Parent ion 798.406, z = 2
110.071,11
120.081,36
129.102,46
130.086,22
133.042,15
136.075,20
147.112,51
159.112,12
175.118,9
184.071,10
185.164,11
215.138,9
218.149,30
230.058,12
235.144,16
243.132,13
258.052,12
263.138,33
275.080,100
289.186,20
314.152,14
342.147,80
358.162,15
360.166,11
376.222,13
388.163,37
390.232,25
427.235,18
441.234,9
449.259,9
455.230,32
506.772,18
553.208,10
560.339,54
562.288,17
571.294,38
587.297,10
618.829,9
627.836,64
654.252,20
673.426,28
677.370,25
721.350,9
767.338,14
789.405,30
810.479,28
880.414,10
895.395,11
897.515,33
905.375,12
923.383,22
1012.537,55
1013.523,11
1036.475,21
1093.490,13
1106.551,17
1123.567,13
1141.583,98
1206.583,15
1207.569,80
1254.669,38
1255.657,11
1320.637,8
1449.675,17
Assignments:
1141.583	y11
342.147	b3
627.836	y12++
1012.537	y10
560.339	y6
147.112	y1
129.102	y1-H2O
571.294	y11++
1254.669	y12
897.515	y9
455.230	b4
218.149	y2
789.405	prec-H2O++
810.479	y8
673.426	y7
677.370	y13++
390.232	y4
130.086	y1-NH3
923.383	b8
1036.475	b9
289.186	y3
506.772	y10++
427.235	a4
562.288	y11-H2O++
358.162	internal IED
1206.583	b11
314.152	a3
243.132	internal IE
1093.490	b10
1123.567	y11-H2O
905.375	b8-H2O
110.071	immonium H
895.395	a8
215.138	internal LT
449.259	y9++
618.829	y12-H2O++
Matches:
1) C[Pyro-carbamidomethyl]VVIEDSHIGLTAAK - medium

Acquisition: The biological material was derived from Marchantia polymorpha. The protein sample was treated with trypsin for digestion. Fragmentation by HCD; spectra measured on Q Exactive Plus.